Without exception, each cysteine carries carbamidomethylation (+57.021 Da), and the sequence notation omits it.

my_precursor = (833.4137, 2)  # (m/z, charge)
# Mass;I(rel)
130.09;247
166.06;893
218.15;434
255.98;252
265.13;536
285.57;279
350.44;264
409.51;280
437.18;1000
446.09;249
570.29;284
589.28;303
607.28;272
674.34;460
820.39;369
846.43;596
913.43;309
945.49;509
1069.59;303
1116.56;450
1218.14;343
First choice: (fo)-HVGDLGNVTAGADNVAK (fairly confident, 90%)
Modifications: formylation on the N-terminus; Formula: C69H112N22O26; Backbone bonds with an ion: 9 of 16; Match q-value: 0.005; Observed mass: 1664.813 Da
Ion assignments:
- b4, 437.18
- b1, 166.06
- y9, 846.43
- b2, 265.13
- y10, 945.49
- y7, 674.34
- y12, 1116.56
- y2, 218.15
- b8, 820.39
- b6-18, 589.28
- b6, 607.28
- y1-17, 130.09

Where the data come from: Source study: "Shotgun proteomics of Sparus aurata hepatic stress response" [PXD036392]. The sample was taken from Sparus aurata. Label-free shotgun proteomics of gilthead seabream liver to characterise the hepatic stress response. Three separate trials (overcrowding, repeated net handling with air exposure, and hypoxia) each compared a control group with a challenged group in triplicate tanks, with two fish sampled per tank. Experimental condition: material: liver; trial: overcrowding; time: 54 days. Protein digestion was performed with trypsin. Spectrometer: Q Exactive.